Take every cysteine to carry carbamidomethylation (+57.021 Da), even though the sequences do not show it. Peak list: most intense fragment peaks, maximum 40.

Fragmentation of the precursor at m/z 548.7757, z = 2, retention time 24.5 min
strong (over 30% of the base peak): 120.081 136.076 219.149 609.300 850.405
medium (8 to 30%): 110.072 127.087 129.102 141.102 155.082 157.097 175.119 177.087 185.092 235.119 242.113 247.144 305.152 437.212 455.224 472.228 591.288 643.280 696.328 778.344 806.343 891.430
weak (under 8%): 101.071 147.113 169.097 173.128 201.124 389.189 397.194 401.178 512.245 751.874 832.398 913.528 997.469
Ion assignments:
120.081	immonium F
219.149	a2
609.300	y6
850.405	y9
157.097	internal PS-CO
247.144	b2
185.092	internal PS
591.288	y6-H2O
110.072	immonium H
155.082	internal GP
455.224	y4
127.087	internal GP-CO
235.119	internal PH
242.113	internal GPS
696.328	y7
437.212	y4-H2O
305.152	y6^2
512.245	y5
389.189	internal PGPH
997.469	y10
397.194	y8^2
832.398	y9-H2O
Leading candidate: VFGPSPGPHTT, 0.99
Chemical formula: C50H73N13O15; Calculated monoisotopic mass: 1095.5349 Da; Matched intensity: 68%; Order not shown by the fragments: P8-T11

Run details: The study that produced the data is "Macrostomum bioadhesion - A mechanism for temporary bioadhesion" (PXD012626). Taxon: Macrostomum lignano. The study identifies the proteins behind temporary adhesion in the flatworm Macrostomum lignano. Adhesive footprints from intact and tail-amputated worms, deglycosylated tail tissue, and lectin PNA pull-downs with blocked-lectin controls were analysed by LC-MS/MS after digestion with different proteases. The sample: strain: DV1. Protein cleavage by trypsin. The instrument was Q Exactive, and the fragmentation method was HCD.